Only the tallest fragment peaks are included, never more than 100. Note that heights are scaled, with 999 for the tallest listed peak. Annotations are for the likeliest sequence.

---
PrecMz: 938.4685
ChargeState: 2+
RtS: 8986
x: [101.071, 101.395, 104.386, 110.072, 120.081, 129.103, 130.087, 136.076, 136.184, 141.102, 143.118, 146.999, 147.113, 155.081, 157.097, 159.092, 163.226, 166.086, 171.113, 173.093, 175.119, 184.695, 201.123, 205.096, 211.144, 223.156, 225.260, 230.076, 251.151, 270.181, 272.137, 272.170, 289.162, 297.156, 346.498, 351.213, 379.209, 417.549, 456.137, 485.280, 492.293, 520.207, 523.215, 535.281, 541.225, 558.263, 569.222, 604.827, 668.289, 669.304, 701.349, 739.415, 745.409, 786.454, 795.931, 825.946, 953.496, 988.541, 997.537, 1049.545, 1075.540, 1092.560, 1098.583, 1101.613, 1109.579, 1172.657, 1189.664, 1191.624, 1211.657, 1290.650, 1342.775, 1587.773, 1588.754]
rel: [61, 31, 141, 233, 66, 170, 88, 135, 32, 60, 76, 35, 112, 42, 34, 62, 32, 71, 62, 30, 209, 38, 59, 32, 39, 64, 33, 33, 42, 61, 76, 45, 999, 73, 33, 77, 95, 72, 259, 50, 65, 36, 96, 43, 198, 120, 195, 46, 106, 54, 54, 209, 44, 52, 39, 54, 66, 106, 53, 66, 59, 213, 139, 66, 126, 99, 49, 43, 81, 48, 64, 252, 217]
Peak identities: 175.119 = y_1+, 289.162 = y_2+, 558.263 = y_5+, 1109.579 = y_11+, 604.827 = y_12++, 739.415 = y_15++, 456.137 = b_5+, 569.222 = b_6+, 668.289 = b_7+, 1587.773 = b_17+, 272.137 = y_2-NH3+, 1092.560 = y_11-NH3+, 1191.624 = y_12-NH3+, 541.225 = a_6+, 143.118 = int(GI-CO), 155.081 = int(PG), 171.113 = int(GI), 230.076 = int(DN), 270.181 = int(GIV), 297.156 = int(PAGA), 101.071 = Imm-Q
Assignment: [-17.0265]-QDGDGIVVPAGAVRPGDNR, 0.90
PTMs: cyclisation to pyroglutamate on the N-terminus
Formula: C78H126N26O28
Calculated monoisotopic mass: 1874.9235 Da
Matched intensity: 49%
Bonds covered: 8 of 18
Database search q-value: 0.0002
Protein match: Molybdopterin molybdenumtransferase (L490_1919, A0ABR4RCQ9)
Measured neutral mass: 1874.922 Da
Order taken from the database: Q1-D4, P9-R14, P15-D17

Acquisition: Sample species: Bordetella bronchiseptica. Proteolysis: trypsin. Recorded on Q Exactive.